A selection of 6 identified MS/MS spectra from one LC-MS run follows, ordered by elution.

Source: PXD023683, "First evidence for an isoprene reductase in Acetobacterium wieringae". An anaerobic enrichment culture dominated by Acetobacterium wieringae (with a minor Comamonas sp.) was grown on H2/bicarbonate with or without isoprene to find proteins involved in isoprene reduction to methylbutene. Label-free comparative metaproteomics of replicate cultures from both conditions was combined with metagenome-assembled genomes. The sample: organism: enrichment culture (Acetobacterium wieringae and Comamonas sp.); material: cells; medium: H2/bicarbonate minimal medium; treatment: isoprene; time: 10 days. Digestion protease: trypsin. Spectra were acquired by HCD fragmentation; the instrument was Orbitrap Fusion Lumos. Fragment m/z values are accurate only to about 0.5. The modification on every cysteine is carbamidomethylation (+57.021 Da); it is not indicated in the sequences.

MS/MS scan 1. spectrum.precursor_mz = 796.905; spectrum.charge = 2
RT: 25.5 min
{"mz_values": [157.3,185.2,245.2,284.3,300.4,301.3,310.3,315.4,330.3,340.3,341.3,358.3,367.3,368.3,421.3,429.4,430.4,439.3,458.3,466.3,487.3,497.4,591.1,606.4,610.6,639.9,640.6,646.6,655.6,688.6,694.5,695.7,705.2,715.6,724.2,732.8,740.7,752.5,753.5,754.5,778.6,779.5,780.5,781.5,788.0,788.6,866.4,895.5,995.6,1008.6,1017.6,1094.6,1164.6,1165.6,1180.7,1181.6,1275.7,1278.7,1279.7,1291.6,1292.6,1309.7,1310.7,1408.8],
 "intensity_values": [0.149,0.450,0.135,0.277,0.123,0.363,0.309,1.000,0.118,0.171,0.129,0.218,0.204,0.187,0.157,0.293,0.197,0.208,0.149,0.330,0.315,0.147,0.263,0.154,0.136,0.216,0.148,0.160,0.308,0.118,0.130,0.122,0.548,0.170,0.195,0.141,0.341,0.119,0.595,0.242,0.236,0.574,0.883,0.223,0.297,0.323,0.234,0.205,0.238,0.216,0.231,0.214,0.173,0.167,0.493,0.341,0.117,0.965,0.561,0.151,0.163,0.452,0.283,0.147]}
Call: LAVEGDLDHRGDPAK
Certainty: 0.99
Lower-ranked matches: none
Identified fragments: 315.4: y3 | 487.3: y5 | 780.5: y7 | 895.5: y8 | 1008.6: y9 | 1180.7: y11 | 591.1: y11^2 | 1309.7: y12 | 655.6: y12^2 | 1408.8: y13 | 705.2: y13^2 | 740.7: y14^2 | 185.2: b2 | 284.3: b3 | 1278.7: b12 | 639.9: b12^2 | 688.6: b13^2 | 1291.6: y12-H2O | 1292.6: y12-NH3 | 157.3: a2 | 788.0: p-H2O^2 | 781.5: y7 M+1 | 1181.6: y11 M+1 | 1279.7: b12 M+1 | 1310.7: y12 M+1

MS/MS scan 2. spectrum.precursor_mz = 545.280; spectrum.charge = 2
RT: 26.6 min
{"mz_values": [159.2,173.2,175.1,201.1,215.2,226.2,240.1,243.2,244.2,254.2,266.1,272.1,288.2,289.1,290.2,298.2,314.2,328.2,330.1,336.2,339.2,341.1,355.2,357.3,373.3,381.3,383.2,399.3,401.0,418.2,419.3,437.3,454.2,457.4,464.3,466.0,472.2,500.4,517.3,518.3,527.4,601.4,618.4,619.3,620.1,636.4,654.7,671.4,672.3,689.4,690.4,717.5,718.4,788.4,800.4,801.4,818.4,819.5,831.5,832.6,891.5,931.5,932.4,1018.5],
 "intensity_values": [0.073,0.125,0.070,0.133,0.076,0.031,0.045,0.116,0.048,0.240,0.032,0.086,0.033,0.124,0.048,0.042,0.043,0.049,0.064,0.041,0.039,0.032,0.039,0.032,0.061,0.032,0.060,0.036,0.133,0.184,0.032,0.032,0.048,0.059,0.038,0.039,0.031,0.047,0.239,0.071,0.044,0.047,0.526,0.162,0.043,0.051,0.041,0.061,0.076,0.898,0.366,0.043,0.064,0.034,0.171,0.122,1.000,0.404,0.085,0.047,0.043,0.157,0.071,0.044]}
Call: ASIEATVENR
Certainty: 0.99
Lower-ranked matches: none
Identified fragments: 175.1: y1 | 289.1: y2 | 418.2: y3 | 517.3: y4 | 618.4: y5 | 689.4: y6 | 818.4: y7 | 931.5: y8 | 1018.5: y9 | 159.2: b2 | 272.1: b3 | 472.2: b5 | 601.4: y5-NH3 | 671.4: y6-H2O | 800.4: y7-H2O | 401.0: y7-H2O^2 | 254.2: b3-H2O | 383.2: b4-H2O | 454.2: b5-H2O | 373.3: a4 | 419.3: y3 M+1 | 518.3: y4 M+1 | 619.3: y5 M+1 | 690.4: y6 M+1 | 819.5: y7 M+1 | 932.4: y8 M+1

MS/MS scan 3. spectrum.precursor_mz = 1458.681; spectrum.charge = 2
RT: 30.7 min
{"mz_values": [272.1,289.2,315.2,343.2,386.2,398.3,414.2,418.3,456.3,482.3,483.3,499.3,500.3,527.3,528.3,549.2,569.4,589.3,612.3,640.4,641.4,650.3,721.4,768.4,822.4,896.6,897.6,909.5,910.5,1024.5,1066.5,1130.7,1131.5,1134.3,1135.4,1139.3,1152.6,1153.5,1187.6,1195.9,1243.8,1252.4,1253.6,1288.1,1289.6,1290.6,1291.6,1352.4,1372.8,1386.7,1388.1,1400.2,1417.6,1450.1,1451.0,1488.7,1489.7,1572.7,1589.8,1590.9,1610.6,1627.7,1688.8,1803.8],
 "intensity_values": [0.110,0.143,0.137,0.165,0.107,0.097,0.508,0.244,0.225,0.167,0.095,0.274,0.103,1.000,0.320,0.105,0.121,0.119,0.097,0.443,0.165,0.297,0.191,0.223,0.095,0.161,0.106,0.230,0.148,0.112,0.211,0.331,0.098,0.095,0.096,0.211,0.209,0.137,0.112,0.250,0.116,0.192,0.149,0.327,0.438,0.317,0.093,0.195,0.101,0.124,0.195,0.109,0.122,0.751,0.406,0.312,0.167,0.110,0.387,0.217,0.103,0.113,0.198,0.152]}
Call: AAAEALIQQGCDVTAQHQDSTATMEAAK
Certainty: 0.99
Lower-ranked matches: none
Identified fragments: 289.2: y3 | 418.3: y4 | 549.2: y5 | 650.3: y6 | 721.4: y7 | 822.4: y8 | 909.5: y9 | 1024.5: y10 | 1152.6: y11 | 1289.6: y12 | 1417.6: y13 | 1488.7: y14 | 1589.8: y15 | 1688.8: y16 | 1803.8: y17 | 1195.9: y22^2 | 1352.4: y25^2 | 343.2: b4 | 414.2: b5 | 527.3: b6 | 640.4: b7 | 768.4: b8 | 896.6: b9 | 1627.7: b16 | 272.1: y3-NH3 | 1135.4: y11-NH3 | 1572.7: y15-NH3 | 315.2: a4 | 386.2: a5 | 499.3: a6 | 1450.1: p-H2O^2 | 528.3: b6 M+1 | 641.4: b7 M+1 | 897.6: b9 M+1 | 910.5: y9 M+1 | 1153.5: y11 M+1 | 1290.6: y12 M+1 | 1489.7: y14 M+1 | 1590.9: y15 M+1

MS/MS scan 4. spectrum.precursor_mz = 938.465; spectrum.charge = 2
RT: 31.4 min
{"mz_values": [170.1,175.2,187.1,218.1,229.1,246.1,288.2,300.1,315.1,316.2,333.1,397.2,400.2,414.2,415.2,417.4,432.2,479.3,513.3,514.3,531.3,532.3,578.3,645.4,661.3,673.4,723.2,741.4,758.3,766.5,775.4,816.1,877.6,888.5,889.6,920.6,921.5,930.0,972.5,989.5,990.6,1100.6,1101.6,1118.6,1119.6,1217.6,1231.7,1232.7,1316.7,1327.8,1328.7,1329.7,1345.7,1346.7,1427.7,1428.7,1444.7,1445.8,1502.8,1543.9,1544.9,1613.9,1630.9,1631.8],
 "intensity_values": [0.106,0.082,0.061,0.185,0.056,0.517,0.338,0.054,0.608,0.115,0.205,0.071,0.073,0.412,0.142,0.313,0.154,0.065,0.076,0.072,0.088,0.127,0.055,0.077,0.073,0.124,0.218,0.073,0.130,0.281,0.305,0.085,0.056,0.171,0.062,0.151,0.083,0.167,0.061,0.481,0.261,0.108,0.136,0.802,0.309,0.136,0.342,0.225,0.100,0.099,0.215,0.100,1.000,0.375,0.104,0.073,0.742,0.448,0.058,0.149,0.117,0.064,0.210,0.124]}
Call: NMSVVNIETINEDNRK
Certainty: 0.99
Lower-ranked matches: none
Identified fragments: 417.4: y3 | 532.3: y4 | 661.3: y5 | 775.4: y6 | 888.5: y7 | 989.5: y8 | 1118.6: y9 | 1231.7: y10 | 1345.7: y11 | 673.4: y11^2 | 1444.7: y12 | 723.2: y12^2 | 1543.9: y13 | 1630.9: y14 | 816.1: y14^2 | 246.1: b2 | 333.1: b3 | 432.2: b4 | 531.3: b5 | 645.4: b6 | 1101.6: b10 | 400.2: y3-NH3 | 972.5: y8-NH3 | 1100.6: y9-H2O | 1328.7: y11-NH3 | 1427.7: y12-NH3 | 1613.9: y14-NH3 | 229.1: b2-NH3 | 315.1: b3-H2O | 414.2: b4-H2O | 513.3: b5-H2O | 741.4: b7-NH3 | 218.1: a2 | 1316.7: a12 | 758.3: b7 or y6-NH3 | 889.6: y7 M+1 | 990.6: y8 M+1 | 1119.6: y9 M+1 | 1232.7: y10 M+1 | 1329.7: y11-NH3 M+1 | 1346.7: y11 M+1 | 1428.7: y12-NH3 M+1 | 1445.8: y12 M+1 | 1544.9: y13 M+1 | 1631.8: y14 M+1

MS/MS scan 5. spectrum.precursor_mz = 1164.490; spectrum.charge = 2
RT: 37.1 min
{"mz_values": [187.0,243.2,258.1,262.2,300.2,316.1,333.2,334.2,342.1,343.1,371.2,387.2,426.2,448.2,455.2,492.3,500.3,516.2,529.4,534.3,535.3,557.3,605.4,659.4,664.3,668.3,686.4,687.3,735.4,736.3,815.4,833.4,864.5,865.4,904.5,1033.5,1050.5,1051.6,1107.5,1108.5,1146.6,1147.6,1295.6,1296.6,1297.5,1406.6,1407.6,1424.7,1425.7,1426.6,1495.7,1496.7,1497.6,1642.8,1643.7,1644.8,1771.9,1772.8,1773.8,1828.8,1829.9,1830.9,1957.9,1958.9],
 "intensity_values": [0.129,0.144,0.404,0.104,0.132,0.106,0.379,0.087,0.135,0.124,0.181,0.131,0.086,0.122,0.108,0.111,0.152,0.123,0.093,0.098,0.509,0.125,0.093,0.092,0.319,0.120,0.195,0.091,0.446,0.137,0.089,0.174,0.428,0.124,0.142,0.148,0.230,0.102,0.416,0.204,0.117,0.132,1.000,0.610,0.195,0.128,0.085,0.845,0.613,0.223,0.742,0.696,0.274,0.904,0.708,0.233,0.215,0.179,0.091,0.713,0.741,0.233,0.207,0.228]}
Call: AGELEGEFAEMGGWEAESDASR
Certainty: 0.99
Lower-ranked matches: none
Identified fragments: 262.2: y2 | 333.2: y3 | 448.2: y4 | 535.3: y5 | 664.3: y6 | 735.4: y7 | 864.5: y8 | 1050.5: y9 | 1107.5: y10 | 1295.6: y12 | 1424.7: y13 | 1495.7: y14 | 1642.8: y15 | 1771.9: y16 | 1828.8: y17 | 1957.9: y18 | 258.1: b3 | 371.2: b4 | 500.3: b5 | 557.3: b6 | 686.4: b7 | 833.4: b8 | 904.5: b9 | 1033.5: b10 | 1406.6: y13-H2O | 668.3: b7-H2O | 815.4: b8-H2O | 529.4: a6 | 1146.6: b11-H2O or y11-H2O | 687.3: b7 M+1 | 736.3: y7 M+1 | 865.4: y8 M+1 | 1051.6: y9 M+1 | 1108.5: y10 M+1 | 1296.6: y12 M+1 | 1425.7: y13 M+1 | 1496.7: y14 M+1 | 1643.7: y15 M+1 | 1772.8: y16 M+1 | 1829.9: y17 M+1 | 1958.9: y18 M+1

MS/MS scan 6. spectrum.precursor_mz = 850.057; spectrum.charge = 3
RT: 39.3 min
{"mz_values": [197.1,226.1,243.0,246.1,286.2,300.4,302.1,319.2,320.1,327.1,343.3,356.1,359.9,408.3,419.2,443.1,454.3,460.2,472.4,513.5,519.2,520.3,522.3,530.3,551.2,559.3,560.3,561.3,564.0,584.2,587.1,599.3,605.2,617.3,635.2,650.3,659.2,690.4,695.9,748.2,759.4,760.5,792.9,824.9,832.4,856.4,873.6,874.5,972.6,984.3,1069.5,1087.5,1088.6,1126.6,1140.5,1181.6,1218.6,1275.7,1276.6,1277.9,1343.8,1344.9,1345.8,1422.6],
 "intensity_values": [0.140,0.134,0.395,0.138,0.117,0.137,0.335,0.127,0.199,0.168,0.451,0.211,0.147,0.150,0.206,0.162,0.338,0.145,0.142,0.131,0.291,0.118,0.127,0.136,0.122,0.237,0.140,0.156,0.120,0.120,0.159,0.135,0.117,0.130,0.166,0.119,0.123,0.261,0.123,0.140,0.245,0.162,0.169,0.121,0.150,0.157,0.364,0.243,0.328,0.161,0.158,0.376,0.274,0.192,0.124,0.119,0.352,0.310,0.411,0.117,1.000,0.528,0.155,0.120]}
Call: STMVSEFSDAAFGMDVNTVSEPVK
Certainty: 0.99
Lower-ranked matches: none
Identified fragments: 246.1: y2 | 343.3: y3 | 472.4: y4 | 559.3: y5 | 759.4: y7 | 873.6: y8 | 972.6: y9 | 1087.5: y10 | 1218.6: y11 | 1275.7: y12 | 1422.6: y13 | 320.1: b3 | 419.2: b4 | 635.2: b6 | 984.3: b9 | 1126.6: b11 | 302.1: b3-H2O | 617.3: b6-H2O | 874.5: y8 M+1 | 1088.6: y10 M+1